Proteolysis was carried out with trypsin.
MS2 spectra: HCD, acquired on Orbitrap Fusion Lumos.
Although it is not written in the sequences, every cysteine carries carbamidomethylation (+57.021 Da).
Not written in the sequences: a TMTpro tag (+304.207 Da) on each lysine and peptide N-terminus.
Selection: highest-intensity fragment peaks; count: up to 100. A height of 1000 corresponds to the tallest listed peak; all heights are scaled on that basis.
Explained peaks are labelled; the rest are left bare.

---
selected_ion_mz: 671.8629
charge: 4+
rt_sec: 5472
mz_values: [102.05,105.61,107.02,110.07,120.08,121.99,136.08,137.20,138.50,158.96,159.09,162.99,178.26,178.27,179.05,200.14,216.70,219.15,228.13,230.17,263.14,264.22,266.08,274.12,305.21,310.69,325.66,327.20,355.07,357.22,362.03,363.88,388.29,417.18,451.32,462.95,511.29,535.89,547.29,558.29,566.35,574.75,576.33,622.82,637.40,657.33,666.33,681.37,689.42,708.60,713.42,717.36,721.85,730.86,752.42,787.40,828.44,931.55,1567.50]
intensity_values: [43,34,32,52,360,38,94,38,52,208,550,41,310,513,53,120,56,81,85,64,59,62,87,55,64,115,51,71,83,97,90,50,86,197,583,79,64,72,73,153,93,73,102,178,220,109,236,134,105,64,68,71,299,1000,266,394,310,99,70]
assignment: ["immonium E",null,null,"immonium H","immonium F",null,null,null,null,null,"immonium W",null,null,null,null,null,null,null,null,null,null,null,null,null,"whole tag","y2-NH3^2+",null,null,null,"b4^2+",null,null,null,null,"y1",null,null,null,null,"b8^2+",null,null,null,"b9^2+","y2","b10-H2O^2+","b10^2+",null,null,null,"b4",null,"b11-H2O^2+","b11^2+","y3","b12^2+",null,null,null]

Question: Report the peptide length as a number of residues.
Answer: A total of 18 residues.

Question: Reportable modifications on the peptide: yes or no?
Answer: Nope.

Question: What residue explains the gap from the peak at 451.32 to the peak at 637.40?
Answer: Delta = 186.08; match: tryptophan (W) (residue mass 186.08).

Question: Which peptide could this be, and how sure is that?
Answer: AVTHVGMDESEIIFVDWK
Match confidence: 0.99